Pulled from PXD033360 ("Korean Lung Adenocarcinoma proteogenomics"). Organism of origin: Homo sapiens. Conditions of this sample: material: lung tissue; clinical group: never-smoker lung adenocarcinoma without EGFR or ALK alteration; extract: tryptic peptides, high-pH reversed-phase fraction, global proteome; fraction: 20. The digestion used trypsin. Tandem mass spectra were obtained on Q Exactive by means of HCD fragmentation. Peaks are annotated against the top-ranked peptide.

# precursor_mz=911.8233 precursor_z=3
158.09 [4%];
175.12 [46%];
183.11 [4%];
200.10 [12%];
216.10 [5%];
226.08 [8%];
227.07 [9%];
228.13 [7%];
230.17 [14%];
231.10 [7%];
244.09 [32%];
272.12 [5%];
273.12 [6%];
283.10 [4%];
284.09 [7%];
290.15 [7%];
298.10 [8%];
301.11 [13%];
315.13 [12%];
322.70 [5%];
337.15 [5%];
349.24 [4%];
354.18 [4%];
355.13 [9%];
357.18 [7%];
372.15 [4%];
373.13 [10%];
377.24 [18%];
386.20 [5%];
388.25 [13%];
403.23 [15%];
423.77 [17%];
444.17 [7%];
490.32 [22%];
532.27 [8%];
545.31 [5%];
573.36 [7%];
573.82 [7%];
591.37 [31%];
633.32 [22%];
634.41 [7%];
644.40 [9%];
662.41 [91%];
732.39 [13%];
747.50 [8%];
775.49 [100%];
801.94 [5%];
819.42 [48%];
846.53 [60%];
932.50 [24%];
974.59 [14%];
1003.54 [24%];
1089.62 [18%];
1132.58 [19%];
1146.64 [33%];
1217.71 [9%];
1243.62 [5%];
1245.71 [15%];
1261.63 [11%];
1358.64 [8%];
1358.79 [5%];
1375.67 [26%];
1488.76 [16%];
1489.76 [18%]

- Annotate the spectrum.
  y1-17 (158.09) | y1 (175.12) | internal-AQ (200.10) | internal-QD-28 (216.10) | internal-IN (228.13) | tag ion (230.17) | internal-TE (231.10) | internal-QD (244.09) | internal-DGV (272.12) | y2-17 (273.12) | y2 (290.15) | internal-QDG (301.11) | internal-AQD (315.13) | a1 (349.24) | internal-NEE-18 (355.13) | internal-INE (357.18) | internal-AQDG (372.15) | internal-NEE (373.13) | b1 (377.24) | y3-17 (386.20) | y3 (403.23) | internal-NEEA (444.17) | b2 (490.32) | y4 (532.27) | b3-18 (573.36) | b3 (591.37) | y5 (633.32) | a4 (634.41) | b4-18 (644.40) | b4 (662.41) | y6 (732.39) | a5 (747.50) | b5 (775.49) | y7 (819.42) | b6 (846.53) | y8 (932.50) | b7 (974.59) | y9 (1003.54) | b8 (1089.62) | y10 (1132.58) | b9 (1146.64) | a10 (1217.71) | y11-18 (1243.62) | b10 (1245.71) | y11 (1261.63) | y12-17 (1358.64) | b11 (1358.79) | y12 (1375.67) | y13 (1488.76) | y13 M+1 (1489.76)

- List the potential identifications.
  (tmt)-FLTALAQDGVINEEALSVTELDR, 99%

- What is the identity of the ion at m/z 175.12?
  The ion y1 gives the peak at m/z 175.12; it corresponds to the last residue (R), charge 1+.

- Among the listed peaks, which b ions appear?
  b1, b2, b3, b4, b5, b6, b7, b8, b9, b10 and b11.

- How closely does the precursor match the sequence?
  m/z calculated: 911.8218. Resulting error: +1.7 ppm.